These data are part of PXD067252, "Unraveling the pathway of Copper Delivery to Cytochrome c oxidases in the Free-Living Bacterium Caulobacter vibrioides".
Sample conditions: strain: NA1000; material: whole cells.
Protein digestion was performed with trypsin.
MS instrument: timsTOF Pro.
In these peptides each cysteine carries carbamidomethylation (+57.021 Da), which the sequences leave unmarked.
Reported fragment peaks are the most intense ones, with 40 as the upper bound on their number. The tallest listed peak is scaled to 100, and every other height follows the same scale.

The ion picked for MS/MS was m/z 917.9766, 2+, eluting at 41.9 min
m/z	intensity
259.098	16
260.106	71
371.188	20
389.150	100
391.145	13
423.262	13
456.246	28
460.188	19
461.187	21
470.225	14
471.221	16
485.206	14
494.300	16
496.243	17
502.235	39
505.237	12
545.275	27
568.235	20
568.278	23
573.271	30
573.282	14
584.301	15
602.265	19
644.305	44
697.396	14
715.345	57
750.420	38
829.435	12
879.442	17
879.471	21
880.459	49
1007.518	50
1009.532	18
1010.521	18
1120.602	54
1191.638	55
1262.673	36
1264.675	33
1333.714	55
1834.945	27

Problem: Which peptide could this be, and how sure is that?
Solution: {"MQEIAAAIQEGAQAYLK": 0.99}

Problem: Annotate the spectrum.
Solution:
  260.106 b2
  389.150 b3
  423.262 y3
  485.206 b4-NH3
  494.300 y4
  502.235 b4
  545.275 a5
  573.271 b5
  644.305 b6
  715.345 b7
  750.420 y7
  1007.518 y9
  1120.602 y10
  1191.638 y11
  1262.673 y12
  1333.714 y13
  1834.945 precursor

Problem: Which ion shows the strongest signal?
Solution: For m/z 389.150, the assignment is b3: the first 3 residues (MQE), charge 1+.

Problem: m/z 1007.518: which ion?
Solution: The ion y9 gives the peak at m/z 1007.518; it corresponds to the last 9 residues (QEGAQAYLK), charge 1+.

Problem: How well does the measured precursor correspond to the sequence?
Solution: Calculated m/z: 917.9720; error: +5.0 ppm.

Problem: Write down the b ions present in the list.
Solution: b2, b3, b4, b5, b6 and b7.